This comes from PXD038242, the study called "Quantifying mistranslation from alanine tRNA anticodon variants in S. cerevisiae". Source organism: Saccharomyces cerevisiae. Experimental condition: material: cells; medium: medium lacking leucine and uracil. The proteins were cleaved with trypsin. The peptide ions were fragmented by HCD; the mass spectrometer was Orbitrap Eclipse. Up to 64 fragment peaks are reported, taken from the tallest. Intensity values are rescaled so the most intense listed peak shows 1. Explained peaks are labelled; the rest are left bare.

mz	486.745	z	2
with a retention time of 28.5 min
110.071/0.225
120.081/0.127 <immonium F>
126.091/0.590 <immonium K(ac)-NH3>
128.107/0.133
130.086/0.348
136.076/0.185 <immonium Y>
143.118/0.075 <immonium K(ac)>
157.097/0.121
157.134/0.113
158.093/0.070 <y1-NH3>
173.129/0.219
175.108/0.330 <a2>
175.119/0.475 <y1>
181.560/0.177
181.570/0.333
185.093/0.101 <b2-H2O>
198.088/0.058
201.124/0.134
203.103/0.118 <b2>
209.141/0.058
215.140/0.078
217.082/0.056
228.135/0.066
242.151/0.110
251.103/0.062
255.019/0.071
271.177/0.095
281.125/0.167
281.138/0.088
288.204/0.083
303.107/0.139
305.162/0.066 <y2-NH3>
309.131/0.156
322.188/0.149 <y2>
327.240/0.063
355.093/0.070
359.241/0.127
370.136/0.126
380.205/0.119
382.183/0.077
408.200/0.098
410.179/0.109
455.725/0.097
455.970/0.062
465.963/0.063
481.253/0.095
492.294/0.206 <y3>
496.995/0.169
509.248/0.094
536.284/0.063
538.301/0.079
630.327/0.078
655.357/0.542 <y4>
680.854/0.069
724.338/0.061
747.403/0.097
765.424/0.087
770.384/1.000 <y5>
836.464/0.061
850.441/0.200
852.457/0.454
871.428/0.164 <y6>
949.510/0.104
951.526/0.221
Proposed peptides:
- TTDYK[Acetyl]FR (high)
Modifications: acetylation on K5; Explained intensity: 41%; Cleavages seen: 6 of 6; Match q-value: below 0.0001; Taxon: Saccharomyces cerevisiae